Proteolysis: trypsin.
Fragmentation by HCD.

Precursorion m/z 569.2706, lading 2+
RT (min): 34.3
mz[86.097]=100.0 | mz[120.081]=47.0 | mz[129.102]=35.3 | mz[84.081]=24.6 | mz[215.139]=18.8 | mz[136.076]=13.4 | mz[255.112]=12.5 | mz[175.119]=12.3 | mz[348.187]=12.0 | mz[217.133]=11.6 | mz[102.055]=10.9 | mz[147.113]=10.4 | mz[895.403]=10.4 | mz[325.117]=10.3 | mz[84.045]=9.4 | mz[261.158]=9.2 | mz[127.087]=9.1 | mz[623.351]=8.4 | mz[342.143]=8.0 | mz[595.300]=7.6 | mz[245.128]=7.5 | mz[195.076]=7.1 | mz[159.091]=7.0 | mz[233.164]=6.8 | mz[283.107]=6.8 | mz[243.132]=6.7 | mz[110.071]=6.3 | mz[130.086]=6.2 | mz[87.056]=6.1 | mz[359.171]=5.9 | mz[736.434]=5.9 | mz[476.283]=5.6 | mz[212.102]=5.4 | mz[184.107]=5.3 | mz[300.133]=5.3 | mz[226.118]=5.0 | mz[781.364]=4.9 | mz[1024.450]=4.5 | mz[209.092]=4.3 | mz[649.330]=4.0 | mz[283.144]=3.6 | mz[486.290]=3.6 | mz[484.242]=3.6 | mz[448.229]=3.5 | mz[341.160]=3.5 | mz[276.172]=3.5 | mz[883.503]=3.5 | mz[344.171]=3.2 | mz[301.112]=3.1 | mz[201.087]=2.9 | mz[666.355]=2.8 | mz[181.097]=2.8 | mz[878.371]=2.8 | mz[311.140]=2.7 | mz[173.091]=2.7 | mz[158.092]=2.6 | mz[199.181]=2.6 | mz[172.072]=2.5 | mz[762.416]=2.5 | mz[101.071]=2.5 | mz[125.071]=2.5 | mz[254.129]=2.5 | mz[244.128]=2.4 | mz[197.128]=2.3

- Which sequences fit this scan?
  IENGEFSWR
Match confidence: 99%

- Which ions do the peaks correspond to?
  84.045	immonium E-H2O
86.097	immonium L/I
87.056	immonium N
102.055	immonium E
120.081	immonium F
158.092	y1-NH3+
159.091	immonium W
172.072	NG internal
175.119	y1+
215.139	a2+
243.132	b2+
301.112	ENG internal
344.171	y2-NH3+
448.229	y3+
595.300	y4+
781.364	y6+
878.371	y7-NH3+
895.403	y7+
1024.450	y8+

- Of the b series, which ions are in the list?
  b2.

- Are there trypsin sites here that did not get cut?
  None.

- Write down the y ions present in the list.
  y1, y3, y4, y6, y7 and y8.